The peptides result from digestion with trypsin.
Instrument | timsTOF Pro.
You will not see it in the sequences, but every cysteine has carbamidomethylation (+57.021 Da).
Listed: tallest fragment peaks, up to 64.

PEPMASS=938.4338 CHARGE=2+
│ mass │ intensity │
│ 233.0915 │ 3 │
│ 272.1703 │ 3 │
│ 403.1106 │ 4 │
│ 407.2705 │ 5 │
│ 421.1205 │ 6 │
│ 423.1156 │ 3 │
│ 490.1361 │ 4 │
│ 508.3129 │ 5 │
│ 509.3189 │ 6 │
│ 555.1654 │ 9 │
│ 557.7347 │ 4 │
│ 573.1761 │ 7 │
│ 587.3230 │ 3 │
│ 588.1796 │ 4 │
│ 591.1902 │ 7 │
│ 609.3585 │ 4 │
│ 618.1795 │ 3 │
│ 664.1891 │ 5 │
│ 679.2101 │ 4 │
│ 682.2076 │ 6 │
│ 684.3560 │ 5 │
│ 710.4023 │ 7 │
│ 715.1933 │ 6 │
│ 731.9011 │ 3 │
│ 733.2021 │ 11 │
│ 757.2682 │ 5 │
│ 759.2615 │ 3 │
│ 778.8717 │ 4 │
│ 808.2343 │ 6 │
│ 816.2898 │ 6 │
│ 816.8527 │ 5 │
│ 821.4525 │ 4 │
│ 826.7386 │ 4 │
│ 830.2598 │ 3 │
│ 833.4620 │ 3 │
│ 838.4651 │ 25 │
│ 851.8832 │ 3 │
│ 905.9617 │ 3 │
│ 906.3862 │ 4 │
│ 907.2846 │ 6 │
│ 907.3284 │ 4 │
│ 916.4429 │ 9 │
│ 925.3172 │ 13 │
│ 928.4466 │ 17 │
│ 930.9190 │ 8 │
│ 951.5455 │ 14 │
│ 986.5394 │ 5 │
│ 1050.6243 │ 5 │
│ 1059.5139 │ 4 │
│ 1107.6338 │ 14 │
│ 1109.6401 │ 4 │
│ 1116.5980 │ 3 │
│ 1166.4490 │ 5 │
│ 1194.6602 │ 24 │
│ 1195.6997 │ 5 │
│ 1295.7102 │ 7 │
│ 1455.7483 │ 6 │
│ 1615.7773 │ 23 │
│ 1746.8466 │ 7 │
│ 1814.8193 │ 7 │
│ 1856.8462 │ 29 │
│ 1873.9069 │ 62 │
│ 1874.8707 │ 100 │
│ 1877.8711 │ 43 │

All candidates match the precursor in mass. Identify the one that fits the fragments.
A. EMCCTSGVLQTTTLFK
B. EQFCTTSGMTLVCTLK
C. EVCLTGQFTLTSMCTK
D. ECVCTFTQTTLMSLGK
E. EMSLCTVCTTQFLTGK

A, EMCCTSGVLQTTTLFK.

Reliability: secure
Assignments: 838.4651 y7 | 1194.6602 y11 | 1615.7773 y14 | 1107.6338 y10 | 951.5455 y8 | 925.3172 b8 | 1746.8466 y15 | 1295.7102 y12 | 710.4023 y6 | 421.1205 b3 | 682.2076 b5 | 1455.7483 y13 | 808.2343 b7-18 | 1166.4490 b10 | 1050.6243 y9 | 407.2705 y3 | 664.1891 b5-18 | 508.3129 y4 | 609.3585 y5 | 907.3284 b8-18 | 403.1106 b3-18 | 821.4525 y7-17 | 233.0915 a2